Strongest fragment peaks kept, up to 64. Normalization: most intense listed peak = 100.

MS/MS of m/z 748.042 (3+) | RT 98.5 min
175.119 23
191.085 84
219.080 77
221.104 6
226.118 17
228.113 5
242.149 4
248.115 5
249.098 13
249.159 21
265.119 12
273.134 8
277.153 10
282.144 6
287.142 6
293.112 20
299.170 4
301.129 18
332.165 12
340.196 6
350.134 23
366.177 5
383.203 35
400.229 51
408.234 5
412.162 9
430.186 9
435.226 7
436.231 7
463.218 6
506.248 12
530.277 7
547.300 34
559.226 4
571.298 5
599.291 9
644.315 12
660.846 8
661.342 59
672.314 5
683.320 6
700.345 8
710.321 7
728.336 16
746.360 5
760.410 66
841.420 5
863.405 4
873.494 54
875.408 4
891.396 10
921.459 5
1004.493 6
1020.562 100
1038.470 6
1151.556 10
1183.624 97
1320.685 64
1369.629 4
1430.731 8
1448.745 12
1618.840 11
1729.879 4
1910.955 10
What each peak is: 175.119 (y1), 191.085 (a2), 219.080 (b2), 226.118 (internal PQ), 242.149 (internal LQ), 249.159 (internal IY-CO), 265.119 (internal YE-CO), 273.134 (internal HY-CO), 277.153 (internal IY), 293.112 (internal YE), 299.170 (internal GLQ), 301.129 (internal HY), 332.165 (b3), 350.134 (internal YEG), 383.203 (y3-NH3), 400.229 (y3), 436.231 (internal GLQH), 463.218 (internal IYEG), 530.277 (y4-NH3), 547.300 (y4), 644.315 (y5-NH3), 660.846 (y10++), 661.342 (y5), 760.410 (y6), 873.494 (y7), 1020.562 (y8), 1183.624 (y9), 1320.685 (y10), 1369.629 (b11), 1448.745 (y11), 1618.840 (y13), 1729.879 (y14-H2O), 1910.955 (y15)
Rank 1: SMIYEGLQHYFIVNFPQR
Confidence in the match: almost certain, 99%
Could also be: none found
Calculated mass: 2241.1041 Da | Share of listed intensity explained: 82%

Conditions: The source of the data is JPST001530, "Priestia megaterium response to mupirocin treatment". Taxonomy: Priestia megaterium NBRC 15308 = ATCC 14581. The proteins underwent trypsin digestion. The spectra were recorded on Q Exactive.